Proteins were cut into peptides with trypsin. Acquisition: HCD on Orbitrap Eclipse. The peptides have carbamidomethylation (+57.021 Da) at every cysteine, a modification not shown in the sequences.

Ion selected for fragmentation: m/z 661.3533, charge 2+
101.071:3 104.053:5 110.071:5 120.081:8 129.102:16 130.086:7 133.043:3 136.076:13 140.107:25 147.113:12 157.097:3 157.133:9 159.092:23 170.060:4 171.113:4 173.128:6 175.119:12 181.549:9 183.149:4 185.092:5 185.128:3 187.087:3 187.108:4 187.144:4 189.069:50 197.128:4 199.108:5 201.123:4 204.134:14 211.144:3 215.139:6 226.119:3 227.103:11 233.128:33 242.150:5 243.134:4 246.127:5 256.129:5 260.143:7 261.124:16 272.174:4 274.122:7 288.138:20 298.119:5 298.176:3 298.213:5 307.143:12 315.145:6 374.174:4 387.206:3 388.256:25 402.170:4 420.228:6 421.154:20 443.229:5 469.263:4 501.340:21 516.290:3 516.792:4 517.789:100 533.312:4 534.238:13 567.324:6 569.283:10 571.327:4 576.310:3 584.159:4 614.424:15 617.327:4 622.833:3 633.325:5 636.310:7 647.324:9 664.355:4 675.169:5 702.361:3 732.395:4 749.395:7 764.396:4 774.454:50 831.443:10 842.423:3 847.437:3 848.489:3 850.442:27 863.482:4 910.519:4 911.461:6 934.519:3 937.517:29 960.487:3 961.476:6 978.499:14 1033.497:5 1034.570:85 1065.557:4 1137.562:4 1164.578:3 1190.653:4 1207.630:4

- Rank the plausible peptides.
  MGVPYCIIK[Propionyl]GK
Probability: 90%

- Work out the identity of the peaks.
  {"104.053": "imm(M)", "129.102": "y1-H2O", "130.086": "y1-NH3", "133.043": "imm(C(cam))", "136.076": "imm(Y)", "147.113": "y1", "157.097": "internal GV", "187.108": "y2-NH3", "189.069": "b2", "197.128": "internal VP", "204.134": "y2", "233.128": "internal PY-CO", "242.150": "internal K[Propionyl]G", "246.127": "internal CI-CO", "260.143": "a3", "261.124": "internal PY", "274.122": "internal CI", "288.138": "b3", "298.213": "internal IK[Propionyl]", "387.206": "internal CII", "388.256": "y3", "421.154": "internal PYC", "469.263": "y7^2+", "501.340": "y4", "517.789": "y8^2+", "534.238": "internal PYCI", "567.324": "y9^2+", "571.327": "internal CIIK[Propionyl]", "614.424": "y5", "647.324": "internal PYCII", "774.454": "y6", "831.443": "internal PYCIIK[Propionyl]", "937.517": "y7", "1034.570": "y8", "1190.653": "y10"}

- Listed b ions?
  b2 and b3.

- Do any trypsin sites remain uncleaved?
  The peptide contains none.

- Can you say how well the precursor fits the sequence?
  With a calculated m/z of 661.3540, the error comes to -1.0 ppm.

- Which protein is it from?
  Large ribosomal subunit protein eL8 (RPL7A, P62424, Homo sapiens), residues 177 to 187.